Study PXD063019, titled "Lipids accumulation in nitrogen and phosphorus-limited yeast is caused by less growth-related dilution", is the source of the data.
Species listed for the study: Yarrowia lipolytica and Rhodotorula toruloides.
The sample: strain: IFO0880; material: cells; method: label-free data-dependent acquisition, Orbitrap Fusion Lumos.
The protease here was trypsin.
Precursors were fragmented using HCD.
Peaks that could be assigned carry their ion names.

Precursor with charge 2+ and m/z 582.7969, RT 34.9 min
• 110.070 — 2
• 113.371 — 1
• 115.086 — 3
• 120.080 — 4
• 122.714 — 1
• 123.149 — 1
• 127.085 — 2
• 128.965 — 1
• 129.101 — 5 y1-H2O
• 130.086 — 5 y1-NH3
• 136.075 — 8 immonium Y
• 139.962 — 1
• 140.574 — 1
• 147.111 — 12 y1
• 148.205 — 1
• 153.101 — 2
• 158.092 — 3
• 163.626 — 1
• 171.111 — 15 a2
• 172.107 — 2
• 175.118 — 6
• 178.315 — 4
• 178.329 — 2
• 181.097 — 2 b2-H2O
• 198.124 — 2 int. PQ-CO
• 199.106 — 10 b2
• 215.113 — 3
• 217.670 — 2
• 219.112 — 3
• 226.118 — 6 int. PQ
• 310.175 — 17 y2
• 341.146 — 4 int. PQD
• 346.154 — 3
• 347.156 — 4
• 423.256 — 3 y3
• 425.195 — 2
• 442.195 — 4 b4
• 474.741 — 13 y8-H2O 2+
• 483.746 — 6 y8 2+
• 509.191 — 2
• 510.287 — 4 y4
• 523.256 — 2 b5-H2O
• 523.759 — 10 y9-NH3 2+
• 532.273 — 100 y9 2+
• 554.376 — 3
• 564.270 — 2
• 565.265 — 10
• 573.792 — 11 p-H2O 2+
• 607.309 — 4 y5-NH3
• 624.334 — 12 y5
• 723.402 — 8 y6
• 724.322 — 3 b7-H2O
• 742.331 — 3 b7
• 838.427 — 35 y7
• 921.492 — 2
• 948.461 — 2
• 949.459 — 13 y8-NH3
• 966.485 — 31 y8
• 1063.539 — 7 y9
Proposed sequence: TPQDVNSLYK 99%
Calculated monoisotopic mass: 1163.5823 Da | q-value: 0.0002